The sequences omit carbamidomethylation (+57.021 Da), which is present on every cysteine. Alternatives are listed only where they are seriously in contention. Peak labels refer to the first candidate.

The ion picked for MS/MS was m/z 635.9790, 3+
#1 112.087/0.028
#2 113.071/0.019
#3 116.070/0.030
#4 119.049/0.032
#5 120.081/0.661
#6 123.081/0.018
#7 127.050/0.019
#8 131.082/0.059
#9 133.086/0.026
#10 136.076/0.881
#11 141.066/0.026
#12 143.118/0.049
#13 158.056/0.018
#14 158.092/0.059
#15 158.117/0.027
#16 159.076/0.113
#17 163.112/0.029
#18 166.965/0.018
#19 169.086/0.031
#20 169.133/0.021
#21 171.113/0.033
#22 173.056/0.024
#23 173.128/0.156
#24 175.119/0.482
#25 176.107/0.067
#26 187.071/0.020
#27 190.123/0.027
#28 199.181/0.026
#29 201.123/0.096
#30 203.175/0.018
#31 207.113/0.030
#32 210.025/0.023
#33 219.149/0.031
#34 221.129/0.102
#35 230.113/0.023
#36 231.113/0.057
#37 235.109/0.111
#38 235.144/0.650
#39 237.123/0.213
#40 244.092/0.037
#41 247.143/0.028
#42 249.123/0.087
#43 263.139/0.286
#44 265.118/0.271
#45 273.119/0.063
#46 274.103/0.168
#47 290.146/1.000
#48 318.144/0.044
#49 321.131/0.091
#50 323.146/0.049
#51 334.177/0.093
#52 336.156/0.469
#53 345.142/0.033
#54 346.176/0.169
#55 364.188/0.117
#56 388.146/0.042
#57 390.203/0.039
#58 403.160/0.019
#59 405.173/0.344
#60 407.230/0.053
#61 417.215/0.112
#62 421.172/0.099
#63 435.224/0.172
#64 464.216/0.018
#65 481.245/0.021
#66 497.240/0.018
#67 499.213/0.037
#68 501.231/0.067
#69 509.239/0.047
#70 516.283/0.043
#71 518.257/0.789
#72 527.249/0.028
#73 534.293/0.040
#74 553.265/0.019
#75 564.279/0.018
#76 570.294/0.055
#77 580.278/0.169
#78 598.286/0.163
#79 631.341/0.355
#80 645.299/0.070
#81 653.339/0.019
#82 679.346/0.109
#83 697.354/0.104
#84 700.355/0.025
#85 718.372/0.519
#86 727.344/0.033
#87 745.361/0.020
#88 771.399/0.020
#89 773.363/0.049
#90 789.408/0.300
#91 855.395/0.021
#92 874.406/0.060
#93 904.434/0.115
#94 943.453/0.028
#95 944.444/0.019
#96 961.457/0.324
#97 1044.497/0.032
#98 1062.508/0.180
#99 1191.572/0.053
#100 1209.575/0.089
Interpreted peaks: {"175.119": "y1", "290.146": "y2", "405.173": "y3", "518.257": "y4", "631.341": "y5", "718.372": "y6", "789.408": "y7", "904.434": "y8", "961.457": "y9", "1062.508": "y10", "1209.575": "y11", "263.139": "b2", "364.188": "b3", "527.249": "b4", "598.286": "b5", "697.354": "b6", "158.092": "y1-NH3", "273.119": "y2-NH3", "388.146": "y3-NH3", "501.231": "y4-NH3", "771.399": "y7-H2O", "943.453": "y9-H2O", "1044.497": "y10-H2O", "1191.572": "y11-H2O", "346.176": "b3-H2O", "509.239": "b4-H2O", "580.278": "b5-H2O", "679.346": "b6-H2O", "235.144": "a2", "570.294": "a5", "131.082": "internal TG-CO", "141.066": "internal TG-H2O", "143.118": "internal AV-CO", "159.076": "internal TG", "171.113": "internal AV", "173.056": "internal GD", "173.128": "internal VT-CO", "187.071": "internal DA", "201.123": "internal VT", "207.113": "internal YA-CO", "219.149": "internal VF-CO", "221.129": "internal FT-CO", "231.113": "internal FT-H2O", "235.109": "internal YA", "237.123": "internal TY-CO", "244.092": "internal GDA", "247.143": "internal VF", "249.123": "internal FT", "265.118": "internal TY", "274.103": "internal TGD", "318.144": "internal TYA-H2O", "334.177": "internal YAV", "336.156": "internal TYA", "345.142": "internal TGDA", "421.172": "internal FTGD", "435.224": "internal VTYA", "481.245": "internal YAVF", "112.087": "Imm-R-NH3", "120.081": "Imm-F", "136.076": "Imm-Y"}
Interpretation: YVTYAVFTGDASILDDR (99%)
Modifications: none; Elemental formula: C86H128N20O29; Intensity explained: 89%; Cleavages seen: 15 of 16; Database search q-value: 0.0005

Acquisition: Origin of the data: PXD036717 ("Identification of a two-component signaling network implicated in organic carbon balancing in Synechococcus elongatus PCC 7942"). Derived from Synechococcus elongatus PCC 7942 = FACHB-805. Sample details: strain: PCC 7942; material: cells; genotype: sucrose export strain (CscB-SPS); extract: streptavidin-enriched biotinylated proteins; comparison: NblS-APEX2 bait versus parent strain without fusion. The proteins had been digested by trypsin. The instrument used was Q Exactive. These are deconvoluted peaks, so an ion of higher charge, the precursor included, can appear at its 1+ m/z.